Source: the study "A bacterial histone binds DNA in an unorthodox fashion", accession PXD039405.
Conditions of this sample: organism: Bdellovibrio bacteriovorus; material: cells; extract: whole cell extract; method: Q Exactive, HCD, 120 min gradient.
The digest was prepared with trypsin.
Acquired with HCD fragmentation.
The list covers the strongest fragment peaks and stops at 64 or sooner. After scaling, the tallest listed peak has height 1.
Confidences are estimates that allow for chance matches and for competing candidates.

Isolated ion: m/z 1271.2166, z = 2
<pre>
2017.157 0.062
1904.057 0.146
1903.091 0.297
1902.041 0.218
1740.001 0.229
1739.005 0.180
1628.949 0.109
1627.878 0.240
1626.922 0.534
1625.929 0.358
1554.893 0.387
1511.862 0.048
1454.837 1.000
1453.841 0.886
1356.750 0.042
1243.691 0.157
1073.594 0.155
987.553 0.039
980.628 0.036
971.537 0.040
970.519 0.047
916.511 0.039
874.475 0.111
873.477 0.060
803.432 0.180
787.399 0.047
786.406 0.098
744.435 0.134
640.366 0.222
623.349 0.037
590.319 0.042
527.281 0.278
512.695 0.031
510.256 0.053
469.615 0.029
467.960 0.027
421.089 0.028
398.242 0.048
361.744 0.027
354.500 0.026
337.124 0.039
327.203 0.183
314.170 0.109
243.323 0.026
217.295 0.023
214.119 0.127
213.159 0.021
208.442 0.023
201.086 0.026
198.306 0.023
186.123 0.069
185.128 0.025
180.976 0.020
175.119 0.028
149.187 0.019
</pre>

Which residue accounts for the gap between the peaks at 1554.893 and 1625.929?
A gap of 71.036 fits alanine (A), residue mass 71.037.

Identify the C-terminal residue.
R = arginine.

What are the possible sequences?
NVLAEIYIATPIGITVEGANILTR, 99%

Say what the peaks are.
y1 +R	175.119
y7	744.435
y8 +E	873.477
y10 +TV	1073.594
y12 +GI	1243.691
y14 +PI	1453.841
y15 +T	1554.893
y16 +A	1625.929
y17 +I	1739.005
b2 +NV	214.119
b3 +L	327.203
b4 +A	398.242
b5 +E	527.281
b6 +I	640.366
b7 +Y	803.432
b8 +I	916.511
b9 +A	987.553
b5-NH3	510.256
b6-NH3	623.349
b7-NH3	786.406
b9-NH3	970.519
a2	186.123
int. LA	185.128
int. AE	201.086
int. VL	213.159
int. LAE	314.170
y14 isotope	1454.837
y16 isotope	1626.922
y17 isotope	1740.001

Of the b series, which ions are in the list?
b2, b3, b4, b5, b6, b7, b8 and b9.

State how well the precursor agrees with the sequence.
The error is -1.1 ppm, given a calculated m/z of 1271.2180.